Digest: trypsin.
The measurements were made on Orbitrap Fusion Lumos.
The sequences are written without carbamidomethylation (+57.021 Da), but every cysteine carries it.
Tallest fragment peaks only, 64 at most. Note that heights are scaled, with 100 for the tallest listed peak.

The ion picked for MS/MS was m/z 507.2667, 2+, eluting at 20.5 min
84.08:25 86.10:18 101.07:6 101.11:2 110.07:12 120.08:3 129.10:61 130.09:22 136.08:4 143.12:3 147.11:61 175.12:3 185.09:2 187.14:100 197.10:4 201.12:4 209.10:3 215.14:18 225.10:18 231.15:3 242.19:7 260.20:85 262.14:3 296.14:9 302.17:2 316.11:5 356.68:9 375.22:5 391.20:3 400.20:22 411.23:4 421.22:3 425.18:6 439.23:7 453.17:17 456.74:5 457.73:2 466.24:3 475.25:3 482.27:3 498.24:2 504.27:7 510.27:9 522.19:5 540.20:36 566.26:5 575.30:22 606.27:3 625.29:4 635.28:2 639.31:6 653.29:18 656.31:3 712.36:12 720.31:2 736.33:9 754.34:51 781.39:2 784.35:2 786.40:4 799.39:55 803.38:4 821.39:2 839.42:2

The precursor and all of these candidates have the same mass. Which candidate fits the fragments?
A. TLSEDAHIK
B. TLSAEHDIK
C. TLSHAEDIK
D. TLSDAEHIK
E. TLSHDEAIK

Answer: C

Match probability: 99%
What each peak is: 84.08 (imm(K-NH3)); 86.10 (imm(L/I)); 101.11 (imm(K)); 110.07 (imm(H)); 129.10 (y1-H2O+); 130.09 (y1-NH3+); 147.11 (y1+); 187.14 (a2+); 197.10 (int SH-CO); 201.12 (int LS); 209.10 (int HA); 215.14 (b2+); 225.10 (int SH); 242.19 (y2-H2O+); 260.20 (y2+); 296.14 (int SHA); 302.17 (b3+); 316.11 (int AED); 356.68 (y6++); 375.22 (y3+); 391.20 (y7-H2O++); 400.20 (y7++); 411.23 (a4+); 421.22 (b4-H2O+); 425.18 (int SHAE); 439.23 (b4+); 453.17 (int HAED); 456.74 (y8++); 482.27 (a5+); 504.27 (y4+); 510.27 (b5+); 575.30 (y5+); 639.31 (b6+); 712.36 (y6+); 736.33 (b7-H2O+); 754.34 (b7+); 781.39 (y7-H2O+); 799.39 (y7+)